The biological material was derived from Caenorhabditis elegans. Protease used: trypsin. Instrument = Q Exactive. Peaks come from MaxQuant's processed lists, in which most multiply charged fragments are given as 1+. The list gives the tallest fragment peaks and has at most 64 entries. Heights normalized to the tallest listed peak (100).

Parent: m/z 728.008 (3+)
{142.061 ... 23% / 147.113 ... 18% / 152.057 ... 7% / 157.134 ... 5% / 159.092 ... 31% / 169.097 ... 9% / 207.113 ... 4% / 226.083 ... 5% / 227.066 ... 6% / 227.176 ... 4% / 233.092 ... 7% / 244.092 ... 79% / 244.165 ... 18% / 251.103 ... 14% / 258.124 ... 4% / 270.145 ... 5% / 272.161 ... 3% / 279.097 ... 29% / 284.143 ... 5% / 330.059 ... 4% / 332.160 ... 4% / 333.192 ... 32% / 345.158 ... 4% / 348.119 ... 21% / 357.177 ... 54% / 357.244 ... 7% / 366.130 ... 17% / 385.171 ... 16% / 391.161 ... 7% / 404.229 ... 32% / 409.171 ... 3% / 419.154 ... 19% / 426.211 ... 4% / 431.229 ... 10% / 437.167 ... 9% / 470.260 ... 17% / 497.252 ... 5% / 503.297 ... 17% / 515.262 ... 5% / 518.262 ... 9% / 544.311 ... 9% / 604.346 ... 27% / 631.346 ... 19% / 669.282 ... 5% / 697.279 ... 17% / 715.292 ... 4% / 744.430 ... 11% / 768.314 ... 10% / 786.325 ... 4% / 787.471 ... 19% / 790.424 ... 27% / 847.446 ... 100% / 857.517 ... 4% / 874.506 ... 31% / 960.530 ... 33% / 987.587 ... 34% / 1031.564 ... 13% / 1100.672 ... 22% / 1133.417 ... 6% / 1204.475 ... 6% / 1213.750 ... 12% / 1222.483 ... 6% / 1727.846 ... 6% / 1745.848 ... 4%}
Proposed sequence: YDSAPATDGS[Formyl]GTALGWTVAWK (confidence 0.30); or YDSAPATDGSGT[Formyl]ALGWTVAWK (confidence 0.30); or YDSAPAT[Formyl]DGSGTALGWTVAWK (confidence 0.30); or something else (confidence 0.10)
Protein's organism: Streptomyces avidinii
Peak annotations, taking the likeliest candidate: 847.45 y(7); 960.53 y(8); 404.23 y(3); 333.19 y(2); 159.09 imm. W; 279.10 b(2); 604.35 y(5); 790.42 y(6); 348.12 b(3)-18; 419.15 b(4)-18; 147.11 y(1); 503.30 y(4); 366.13 b(3); 385.17 int PATD; 251.10 a(2); 1031.56 y(9); 437.17 b(4); 169.10 int AP; 1727.85 y(17)-18; 1222.48 b(13); 1204.48 b(13)-18; 270.15 int PAT; 1745.85 y(17); 345.16 int GWT; 258.12 int AW; 272.16 int TVA; 409.17 a(4)